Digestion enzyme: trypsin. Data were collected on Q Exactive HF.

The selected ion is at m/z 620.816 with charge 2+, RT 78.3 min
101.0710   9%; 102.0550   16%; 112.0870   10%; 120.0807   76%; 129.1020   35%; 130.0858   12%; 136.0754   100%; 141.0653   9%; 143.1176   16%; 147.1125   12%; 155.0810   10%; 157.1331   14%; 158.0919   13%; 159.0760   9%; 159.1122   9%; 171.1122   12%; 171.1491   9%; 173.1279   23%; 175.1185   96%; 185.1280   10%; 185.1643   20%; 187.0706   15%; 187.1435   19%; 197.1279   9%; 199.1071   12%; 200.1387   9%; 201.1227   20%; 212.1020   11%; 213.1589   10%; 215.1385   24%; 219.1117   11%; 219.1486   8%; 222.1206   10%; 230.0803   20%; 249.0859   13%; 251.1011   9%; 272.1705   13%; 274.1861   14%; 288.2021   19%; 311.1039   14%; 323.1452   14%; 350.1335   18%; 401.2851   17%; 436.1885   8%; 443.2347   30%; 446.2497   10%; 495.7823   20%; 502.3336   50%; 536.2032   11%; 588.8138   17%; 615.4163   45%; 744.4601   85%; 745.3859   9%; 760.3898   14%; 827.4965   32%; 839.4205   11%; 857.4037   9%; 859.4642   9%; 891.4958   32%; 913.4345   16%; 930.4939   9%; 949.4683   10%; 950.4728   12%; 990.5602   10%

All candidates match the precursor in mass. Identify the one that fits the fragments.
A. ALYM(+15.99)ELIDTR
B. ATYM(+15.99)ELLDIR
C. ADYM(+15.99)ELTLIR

Selected: C, ADYM(+15.99)ELTLIR. Matches among the b and y ions: 2 for A, 2 for B and 10 for C.

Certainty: high
Marked peaks: 102.0550 [imm. E], 112.0870 [imm. R-NH3], 136.0754 [imm. Y], 158.0919 [y_1-NH3], 159.0760 [a_2], 175.1185 [y_1], 187.0706 [b_2], 288.2021 [y_2], 350.1335 [b_3], 401.2851 [y_3], 446.2497 [y_7 2+], 502.3336 [y_4], 588.8138 [parent-CH4SO 2+], 615.4163 [y_5], 744.4601 [y_6], 827.4965 [y_7-CH4SO], 891.4958 [y_7], 990.5602 [y_8-CH4SO]